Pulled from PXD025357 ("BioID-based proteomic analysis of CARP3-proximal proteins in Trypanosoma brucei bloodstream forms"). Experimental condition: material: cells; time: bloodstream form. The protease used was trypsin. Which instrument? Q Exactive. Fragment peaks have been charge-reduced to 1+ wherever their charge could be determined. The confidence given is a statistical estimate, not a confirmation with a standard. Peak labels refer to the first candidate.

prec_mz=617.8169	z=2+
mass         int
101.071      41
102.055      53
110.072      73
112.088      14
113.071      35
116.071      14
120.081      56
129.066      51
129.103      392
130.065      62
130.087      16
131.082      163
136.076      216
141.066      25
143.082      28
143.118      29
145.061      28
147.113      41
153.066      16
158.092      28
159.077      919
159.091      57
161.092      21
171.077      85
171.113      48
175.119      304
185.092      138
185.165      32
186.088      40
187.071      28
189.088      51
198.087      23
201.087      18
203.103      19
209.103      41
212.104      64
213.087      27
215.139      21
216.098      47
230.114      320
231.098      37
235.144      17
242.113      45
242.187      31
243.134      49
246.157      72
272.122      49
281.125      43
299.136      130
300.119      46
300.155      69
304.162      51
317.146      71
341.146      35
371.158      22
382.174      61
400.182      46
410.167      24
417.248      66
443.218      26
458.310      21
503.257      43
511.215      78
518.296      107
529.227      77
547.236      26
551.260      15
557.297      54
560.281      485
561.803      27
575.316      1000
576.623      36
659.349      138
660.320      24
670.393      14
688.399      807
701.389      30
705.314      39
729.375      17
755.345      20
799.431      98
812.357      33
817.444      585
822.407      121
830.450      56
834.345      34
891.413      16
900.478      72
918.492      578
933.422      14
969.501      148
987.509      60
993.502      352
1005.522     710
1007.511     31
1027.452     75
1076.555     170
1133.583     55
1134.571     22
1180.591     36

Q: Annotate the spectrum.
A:
y5: 575.316
b2: 159.077
y6: 688.399
y9: 1005.522
y7: 817.444
y8: 918.492
b3: 230.114
y1: 175.119
y10: 1076.555
a2: 131.082
b4-H2O: 299.136
y4: 518.296
y7-H2O: 799.431
int. ST-H2O: 171.077
b6-H2O: 529.227
y8-H2O: 900.478
b4: 317.146
int. EIG: 300.155
y3: 417.248
b3-H2O: 212.104
y9-H2O: 987.509
y11: 1133.583
imm. E: 102.055
y2: 304.162
int. ST: 189.088
int. GA: 129.066
int. EI: 243.134
int. IG: 171.113
int. GAS: 216.098
b5-H2O: 400.182
int. GA-CO: 101.071
int. TE: 231.098
int. IG-CO: 143.118
y1-NH3: 158.092
int. TE-H2O: 213.087
b6: 547.236
b2-H2O: 141.066
b7: 660.320
int. GAS-H2O: 198.087
int. TI: 215.139
int. ST-CO: 161.092
int. TE-CO: 203.103
y6-H2O: 670.393
imm. R-NH3: 112.088

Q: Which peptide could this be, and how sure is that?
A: TGASTEIGTIER (prob. 0.99)

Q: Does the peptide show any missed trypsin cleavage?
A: No missed sites.

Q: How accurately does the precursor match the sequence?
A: Referenced to the computed m/z of 617.8173, the error is -0.7 ppm.